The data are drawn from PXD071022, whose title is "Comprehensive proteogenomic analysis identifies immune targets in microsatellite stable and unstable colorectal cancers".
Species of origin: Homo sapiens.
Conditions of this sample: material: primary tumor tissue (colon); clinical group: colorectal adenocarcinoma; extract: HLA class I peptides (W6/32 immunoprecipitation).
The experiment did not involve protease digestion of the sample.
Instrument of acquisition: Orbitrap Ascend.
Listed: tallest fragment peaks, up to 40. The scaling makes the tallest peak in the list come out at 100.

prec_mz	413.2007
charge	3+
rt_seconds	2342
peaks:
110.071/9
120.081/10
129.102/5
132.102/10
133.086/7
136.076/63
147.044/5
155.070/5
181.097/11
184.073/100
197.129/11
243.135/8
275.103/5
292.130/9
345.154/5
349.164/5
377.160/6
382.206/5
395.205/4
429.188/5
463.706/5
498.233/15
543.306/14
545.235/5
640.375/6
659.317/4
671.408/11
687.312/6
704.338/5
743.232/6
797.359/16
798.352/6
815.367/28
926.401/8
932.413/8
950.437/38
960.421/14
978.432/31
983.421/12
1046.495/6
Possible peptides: {"YQHKEEYQL": "very high"}
Modifications: none
Mass error: +2.2 ppm
Bond coverage: 5 of 8
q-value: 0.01
Protein match: Nucleolar RNA helicase 2 (DDX21, Q9NR30)
Residues: 541-549
Protein's organism: Homo sapiens
Neutral mass: 1236.580 Da
Order not shown by the fragments: Y1-Q2, K4-E6
Annotation:
mz,ion
136.076,imm(Y)
950.437,a7
978.432,b7
815.367,b6
797.359,b6-H2O
960.421,b7-H2O
132.102,y1
110.071,imm(H)
292.130,b2
243.135,y2-NH3
275.103,b2-NH3
429.188,b3
545.235,b8-NH3(2+)
395.205,internal HKE